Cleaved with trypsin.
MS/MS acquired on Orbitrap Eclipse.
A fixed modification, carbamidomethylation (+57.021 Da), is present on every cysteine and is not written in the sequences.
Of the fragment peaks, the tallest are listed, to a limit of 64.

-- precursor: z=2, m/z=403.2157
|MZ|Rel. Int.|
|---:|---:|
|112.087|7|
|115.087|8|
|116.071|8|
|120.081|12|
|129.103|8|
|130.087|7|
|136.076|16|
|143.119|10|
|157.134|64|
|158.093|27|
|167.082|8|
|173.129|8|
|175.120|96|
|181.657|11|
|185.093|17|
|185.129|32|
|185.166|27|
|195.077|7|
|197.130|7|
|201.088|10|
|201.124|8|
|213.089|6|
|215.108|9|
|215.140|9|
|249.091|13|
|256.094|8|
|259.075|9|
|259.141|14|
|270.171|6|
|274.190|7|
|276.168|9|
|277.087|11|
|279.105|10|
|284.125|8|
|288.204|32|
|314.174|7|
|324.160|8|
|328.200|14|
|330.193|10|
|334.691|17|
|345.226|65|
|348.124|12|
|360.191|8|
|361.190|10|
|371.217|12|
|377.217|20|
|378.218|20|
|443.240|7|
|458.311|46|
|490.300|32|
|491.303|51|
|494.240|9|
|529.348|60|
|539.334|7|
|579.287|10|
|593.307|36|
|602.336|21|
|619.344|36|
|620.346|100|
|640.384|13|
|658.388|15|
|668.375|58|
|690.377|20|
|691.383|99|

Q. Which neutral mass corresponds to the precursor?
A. Neutral mass: 804.417 Da; formula: (m/z − 1.00728) × 2.

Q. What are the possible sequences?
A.
  M[+15.9949]EAIGIR, 0.99

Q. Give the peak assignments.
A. 175.120: y1, 288.204: y2, 345.226: y3, 458.311: y4, 529.348: y5, 658.388: y6, 277.087: b2, 348.124: b3, 158.093: y1-NH3, 328.200: y3-NH3, 640.384: y6-H2O, 213.089: b2-CH4SO, 259.075: b2-H2O, 284.125: b3-CH4SO, 249.091: a2, 371.217: p-CH4SO²⁺, 112.087: R-NH3 immonium
Probable co-eluting peptide: LAELTTR (2+), giving 185.129: b2, 276.168: y2, 314.174: b3, 377.217: y3, 490.300: y4, 619.344: y5, 690.377: y6